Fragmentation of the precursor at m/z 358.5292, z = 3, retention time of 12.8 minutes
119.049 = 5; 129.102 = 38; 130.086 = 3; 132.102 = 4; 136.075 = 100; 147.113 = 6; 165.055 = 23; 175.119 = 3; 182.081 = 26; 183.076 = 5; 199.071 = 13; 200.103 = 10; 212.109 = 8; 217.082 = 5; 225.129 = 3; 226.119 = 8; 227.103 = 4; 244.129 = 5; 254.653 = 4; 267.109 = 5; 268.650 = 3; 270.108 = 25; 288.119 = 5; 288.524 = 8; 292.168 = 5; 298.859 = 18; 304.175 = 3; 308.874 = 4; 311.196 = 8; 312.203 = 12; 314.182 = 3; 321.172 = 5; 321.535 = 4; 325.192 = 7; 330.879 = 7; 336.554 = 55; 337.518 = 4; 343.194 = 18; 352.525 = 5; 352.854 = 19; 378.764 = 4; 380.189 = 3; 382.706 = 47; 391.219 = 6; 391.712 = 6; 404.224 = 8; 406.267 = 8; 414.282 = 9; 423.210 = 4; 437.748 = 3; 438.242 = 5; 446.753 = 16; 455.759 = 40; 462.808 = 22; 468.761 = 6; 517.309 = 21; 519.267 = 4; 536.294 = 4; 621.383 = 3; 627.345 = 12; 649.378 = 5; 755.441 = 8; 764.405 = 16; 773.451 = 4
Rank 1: HERIIDKY (prob. 99%)
PTMs: none | Elemental formula: C48H76N14O14 | Mass error: -0.7 ppm | Cleavages seen: 7 of 7 | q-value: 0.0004 | Protein match: Nucleolar complex protein 3 homolog (NOC3L, Q8WTT2) | Residues: 127-134 | Observed mass: 1072.566 Da
Marked peaks: imm. Y (136.075), y1 (182.081), b3^2 (212.109), b2 (267.109), b4^2 (268.650), y2-18 (292.168), b5^2 (325.192), precursor-18^3 (352.525), precursor-17^3 (352.854), b6^2 (382.706), b3 (423.210), b7-18^2 (437.748), b7-17^2 (438.242), b7^2 (446.753), y7^2 (468.761), b4-17 (519.267), b4 (536.294), a5 (621.383), b5 (649.378), b6 (764.405)

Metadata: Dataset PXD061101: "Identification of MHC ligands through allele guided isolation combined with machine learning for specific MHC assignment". Sample origin: Homo sapiens. W6/32 immunoprecipitation of MHC class I from CHAPS lysates, TFA elution, split onto C18 Sep-Pak with 5/20/35/50% ACN or sequential elution, C18 desalting; nanoLC (EASY-nLC 1200, C18-AQ, 44 min) on Orbitrap Exploris 480 / Q Exactive, DDA. Sample conditions: strain: LP-1; material: cell line MHC class I immunopeptides; extract: 50% acetonitrile C18 elution. Enzyme: none (no digestion step). Tandem mass spectra were obtained by HCD.